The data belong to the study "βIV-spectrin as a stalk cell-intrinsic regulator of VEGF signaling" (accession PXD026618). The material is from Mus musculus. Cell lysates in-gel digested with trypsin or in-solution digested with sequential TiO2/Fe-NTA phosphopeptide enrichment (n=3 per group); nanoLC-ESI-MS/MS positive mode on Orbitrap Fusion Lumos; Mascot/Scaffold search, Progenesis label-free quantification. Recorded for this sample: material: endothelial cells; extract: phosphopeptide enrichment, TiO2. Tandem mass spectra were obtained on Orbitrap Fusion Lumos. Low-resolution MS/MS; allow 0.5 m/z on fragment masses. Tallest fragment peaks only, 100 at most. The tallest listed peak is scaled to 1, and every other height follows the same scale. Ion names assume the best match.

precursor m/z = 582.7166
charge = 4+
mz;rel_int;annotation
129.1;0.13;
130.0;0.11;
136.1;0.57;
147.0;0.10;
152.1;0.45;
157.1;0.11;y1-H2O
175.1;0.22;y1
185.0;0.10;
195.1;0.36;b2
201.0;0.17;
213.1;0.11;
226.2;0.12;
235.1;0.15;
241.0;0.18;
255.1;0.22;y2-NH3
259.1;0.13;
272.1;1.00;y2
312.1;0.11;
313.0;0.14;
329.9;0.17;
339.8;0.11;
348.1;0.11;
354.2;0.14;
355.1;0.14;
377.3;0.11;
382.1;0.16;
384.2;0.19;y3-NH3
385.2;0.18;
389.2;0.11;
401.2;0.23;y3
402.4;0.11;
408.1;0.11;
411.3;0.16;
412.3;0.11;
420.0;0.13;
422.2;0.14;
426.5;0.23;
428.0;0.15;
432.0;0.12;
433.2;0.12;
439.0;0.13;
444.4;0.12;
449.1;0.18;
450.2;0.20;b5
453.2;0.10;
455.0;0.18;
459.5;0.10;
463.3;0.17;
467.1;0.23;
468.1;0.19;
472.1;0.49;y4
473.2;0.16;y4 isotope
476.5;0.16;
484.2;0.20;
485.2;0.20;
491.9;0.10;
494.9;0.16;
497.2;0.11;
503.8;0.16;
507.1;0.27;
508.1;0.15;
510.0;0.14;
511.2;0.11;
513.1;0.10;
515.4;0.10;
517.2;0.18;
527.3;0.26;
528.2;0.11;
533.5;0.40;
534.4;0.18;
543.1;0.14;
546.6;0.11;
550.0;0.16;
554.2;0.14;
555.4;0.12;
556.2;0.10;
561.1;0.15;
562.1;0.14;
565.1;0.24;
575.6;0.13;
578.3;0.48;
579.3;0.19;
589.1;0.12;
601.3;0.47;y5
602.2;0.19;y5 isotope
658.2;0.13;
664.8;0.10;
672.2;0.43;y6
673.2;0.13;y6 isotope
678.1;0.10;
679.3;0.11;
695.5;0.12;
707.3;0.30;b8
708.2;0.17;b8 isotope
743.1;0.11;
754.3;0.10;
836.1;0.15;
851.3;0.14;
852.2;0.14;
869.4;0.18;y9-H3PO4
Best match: GHPSAGAEEEGGS[Phospho]DGS[Phospho]AAEAEPR - 99%
Modified residues: phosphorylation on S13 and phosphorylation on S16
Chemical formula: C85H132N28O45P2
Calculated mass: 2326.8377 Da
Cleavages seen: 9 of 22
Protein: Eukaryotic translation initiation factor 3 subunit B (Eif3b, Q8JZQ9)
Position in protein: 108-130
Species: Mus musculus
Precursor neutral mass: 2326.837 Da
Stretches of unproven order: G1-H2, P3-A5, G6-E8, E9-A17